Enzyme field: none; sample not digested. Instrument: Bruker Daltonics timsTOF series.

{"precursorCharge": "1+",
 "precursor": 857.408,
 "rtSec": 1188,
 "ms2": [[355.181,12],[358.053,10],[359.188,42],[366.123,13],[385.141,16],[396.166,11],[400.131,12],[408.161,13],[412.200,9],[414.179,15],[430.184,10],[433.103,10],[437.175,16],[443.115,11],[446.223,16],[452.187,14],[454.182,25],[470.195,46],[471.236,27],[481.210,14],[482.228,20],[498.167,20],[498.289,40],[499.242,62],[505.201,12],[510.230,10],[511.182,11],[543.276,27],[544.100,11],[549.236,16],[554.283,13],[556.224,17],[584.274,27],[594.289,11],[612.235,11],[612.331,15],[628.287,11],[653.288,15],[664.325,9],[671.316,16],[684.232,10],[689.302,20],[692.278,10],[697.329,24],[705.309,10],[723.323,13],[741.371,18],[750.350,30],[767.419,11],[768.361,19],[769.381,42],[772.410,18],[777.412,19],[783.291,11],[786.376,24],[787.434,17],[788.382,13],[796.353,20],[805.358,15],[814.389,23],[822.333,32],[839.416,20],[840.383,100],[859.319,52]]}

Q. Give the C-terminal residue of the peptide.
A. Alanine [A].

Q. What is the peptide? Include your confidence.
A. APWGSPTAA
Est. probability: 0.99

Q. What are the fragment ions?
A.
359.188 → y4
446.223 → y5
689.302 → y7
786.376 → y8
355.181 → b3
412.200 → b4
499.242 → b5
697.329 → b7
768.361 → b8
671.316 → y7-H2O
481.210 → b5-H2O
750.350 → b8-H2O
471.236 → a5
839.416 → precursor-H2O
840.383 → precursor-NH3